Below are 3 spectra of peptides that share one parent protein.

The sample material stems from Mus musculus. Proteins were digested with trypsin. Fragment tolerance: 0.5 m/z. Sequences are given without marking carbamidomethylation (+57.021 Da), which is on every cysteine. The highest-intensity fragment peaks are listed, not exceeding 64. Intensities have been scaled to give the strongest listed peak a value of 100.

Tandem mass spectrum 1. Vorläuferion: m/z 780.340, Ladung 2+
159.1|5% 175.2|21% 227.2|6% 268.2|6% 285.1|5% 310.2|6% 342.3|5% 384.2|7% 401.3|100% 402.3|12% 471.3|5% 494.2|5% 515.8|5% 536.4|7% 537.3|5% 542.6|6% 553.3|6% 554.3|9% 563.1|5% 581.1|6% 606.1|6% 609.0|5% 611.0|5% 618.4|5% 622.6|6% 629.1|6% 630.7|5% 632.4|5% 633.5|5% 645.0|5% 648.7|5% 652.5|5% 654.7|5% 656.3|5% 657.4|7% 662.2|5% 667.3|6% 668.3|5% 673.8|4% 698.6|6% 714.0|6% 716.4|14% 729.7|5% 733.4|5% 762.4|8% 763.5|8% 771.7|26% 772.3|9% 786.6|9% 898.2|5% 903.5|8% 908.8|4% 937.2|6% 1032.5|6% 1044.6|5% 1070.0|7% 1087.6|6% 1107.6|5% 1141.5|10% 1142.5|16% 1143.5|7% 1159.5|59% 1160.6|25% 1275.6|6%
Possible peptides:
1. QRGWEEEEDPER - 0.99
Ion assignments:
175.2 → y1
401.3 → y3
903.5 → y7
1032.5 → y8
1275.6 → y10
716.4 → y11 2+
285.1 → b2
342.3 → b3
657.4 → b5
786.6 → b6
1044.6 → b8
1159.5 → b9
384.2 → y3-NH3
268.2 → b2-NH3
1141.5 → b9-H2O
1142.5 → b9-NH3
771.7 → parent-H2O 2+
159.1 → immonium W
402.3 → y3 isotope
1143.5 → b9-NH3 isotope
1160.6 → b9 isotope

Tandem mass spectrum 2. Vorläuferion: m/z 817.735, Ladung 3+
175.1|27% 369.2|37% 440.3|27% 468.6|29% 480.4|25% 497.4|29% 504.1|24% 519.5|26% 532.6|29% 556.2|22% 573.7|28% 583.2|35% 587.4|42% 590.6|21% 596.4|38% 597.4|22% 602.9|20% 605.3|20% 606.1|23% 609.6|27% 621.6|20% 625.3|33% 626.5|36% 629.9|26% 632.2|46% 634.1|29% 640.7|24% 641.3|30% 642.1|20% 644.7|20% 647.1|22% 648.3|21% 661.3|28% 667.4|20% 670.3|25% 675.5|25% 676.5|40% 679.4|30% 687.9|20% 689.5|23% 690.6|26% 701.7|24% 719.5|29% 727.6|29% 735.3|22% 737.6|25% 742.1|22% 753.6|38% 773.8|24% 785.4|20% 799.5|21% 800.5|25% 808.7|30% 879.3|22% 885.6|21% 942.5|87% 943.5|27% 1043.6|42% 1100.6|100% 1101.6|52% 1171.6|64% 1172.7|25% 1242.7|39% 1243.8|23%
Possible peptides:
1. HRGEKEAAGTTAAAGTGGTTEQPPR - 0.99
Ion assignments:
175.1 → y1
369.2 → y3
497.4 → y4
626.5 → y5
885.6 → y8
942.5 → y9
1043.6 → y10
1100.6 → y11
1171.6 → y12
1242.7 → y13
480.4 → b4
737.6 → b6
440.3 → b8 2+
519.5 → b10 2+
605.3 → b12 2+
676.5 → b14 2+
719.5 → b6-H2O
596.4 → b12-H2O 2+
667.4 → b14-H2O 2+
727.6 → b23 3+ or y6
943.5 → y9 isotope
1101.6 → y11 isotope
1172.7 → y12 isotope
1243.8 → y13 isotope

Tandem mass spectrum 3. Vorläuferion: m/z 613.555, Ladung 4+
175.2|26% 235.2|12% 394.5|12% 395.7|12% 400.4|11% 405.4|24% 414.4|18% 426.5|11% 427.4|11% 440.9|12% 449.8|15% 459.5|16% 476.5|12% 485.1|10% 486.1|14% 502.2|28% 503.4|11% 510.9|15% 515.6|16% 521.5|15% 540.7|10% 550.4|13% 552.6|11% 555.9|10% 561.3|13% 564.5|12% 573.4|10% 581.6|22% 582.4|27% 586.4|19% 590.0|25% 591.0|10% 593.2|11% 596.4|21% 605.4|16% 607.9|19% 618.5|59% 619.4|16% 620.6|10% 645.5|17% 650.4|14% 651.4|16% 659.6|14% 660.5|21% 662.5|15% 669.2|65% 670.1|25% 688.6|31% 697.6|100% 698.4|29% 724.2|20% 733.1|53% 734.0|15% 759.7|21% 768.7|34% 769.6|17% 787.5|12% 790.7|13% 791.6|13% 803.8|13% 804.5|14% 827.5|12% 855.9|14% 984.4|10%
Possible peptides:
1. GEKEAAGTTAAAGTGGTTEQPPRHR - 0.99
Ion assignments:
175.2 → y1
662.5 → y5
790.7 → y6
590.0 → y10 2+
618.5 → y11 2+
669.2 → y12 2+
697.6 → y13 2+
733.1 → y14 2+
768.7 → y15 2+
586.4 → b6
688.6 → y13-H2O 2+
827.5 → b9-H2O

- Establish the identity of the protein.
  U4/U6.U5 tri-snRNP-associated protein 1 (Sart1, Q9Z315).

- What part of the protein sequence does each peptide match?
  HRGEKEAAGTTAAAGTGGTTEQPPR (7-31), GEKEAAGTTAAAGTGGTTEQPPRHR (9-33), QRGWEEEEDPER (542-553).

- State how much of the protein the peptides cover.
  The covered part amounts to 39 of 806 residues (5%).